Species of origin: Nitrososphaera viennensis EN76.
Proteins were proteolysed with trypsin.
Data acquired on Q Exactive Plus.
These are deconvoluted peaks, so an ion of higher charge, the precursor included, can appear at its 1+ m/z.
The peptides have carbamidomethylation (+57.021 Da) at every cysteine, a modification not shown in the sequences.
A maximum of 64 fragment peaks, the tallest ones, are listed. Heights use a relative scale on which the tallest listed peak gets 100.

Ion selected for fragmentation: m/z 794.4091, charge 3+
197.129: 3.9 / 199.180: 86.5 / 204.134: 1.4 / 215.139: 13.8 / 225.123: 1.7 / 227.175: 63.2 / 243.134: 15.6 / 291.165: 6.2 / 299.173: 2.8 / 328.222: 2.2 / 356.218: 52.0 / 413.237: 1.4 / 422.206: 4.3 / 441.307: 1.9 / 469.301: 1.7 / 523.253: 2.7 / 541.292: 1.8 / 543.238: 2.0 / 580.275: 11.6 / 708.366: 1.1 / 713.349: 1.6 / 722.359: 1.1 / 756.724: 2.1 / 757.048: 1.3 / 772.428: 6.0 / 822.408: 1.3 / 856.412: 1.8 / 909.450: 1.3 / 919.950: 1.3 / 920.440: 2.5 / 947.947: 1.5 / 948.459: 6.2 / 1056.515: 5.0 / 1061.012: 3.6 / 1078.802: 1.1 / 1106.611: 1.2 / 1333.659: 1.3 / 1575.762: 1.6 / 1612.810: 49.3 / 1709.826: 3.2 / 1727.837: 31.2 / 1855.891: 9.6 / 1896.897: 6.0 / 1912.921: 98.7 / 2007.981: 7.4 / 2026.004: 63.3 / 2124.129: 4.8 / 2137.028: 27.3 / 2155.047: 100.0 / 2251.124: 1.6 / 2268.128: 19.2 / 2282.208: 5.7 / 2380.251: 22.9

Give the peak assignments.
y2 +GK (204.134); y3 +S (291.165); y4 +M (422.206); y5 +T (523.253); y6 +G (580.275); y7 +K (708.366); y8 +N (822.408); y9 +S (909.450); y10 +F (1056.515); y15 (1612.810); y16 +N[Deamidated] (1727.837); y17 +Q (1855.891); y18 +G (1912.921); y19 +I (2026.004); y20 +E (2155.047); y21 +L (2268.128); b2 +IL (227.175); b3 +E (356.218); b4 +I (469.301); y13-NH3 2+ (713.349); y16-H2O (1709.826); y18-H2O 2+ (947.947); y18-NH3 2+ (948.459); y19-H2O (2007.981); y20-H2O (2137.028); y21-NH3 (2251.124); a2 (199.180); a3 (328.222); a4 (441.307); internal-LE-CO (215.139); internal-LE-H2O (225.123); internal-LE (243.134); internal-IGQ (299.173); internal-LEIG (413.237)

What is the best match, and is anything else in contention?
{"ILEIGQN[Deamidated]GIRTEFSNKGTMSGK": "probable, 95%"}

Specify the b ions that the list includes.
b2, b3 and b4.

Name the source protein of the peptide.
Uncharacterized protein (NVIE_026960, A0A060HND6), residues 25 to 46.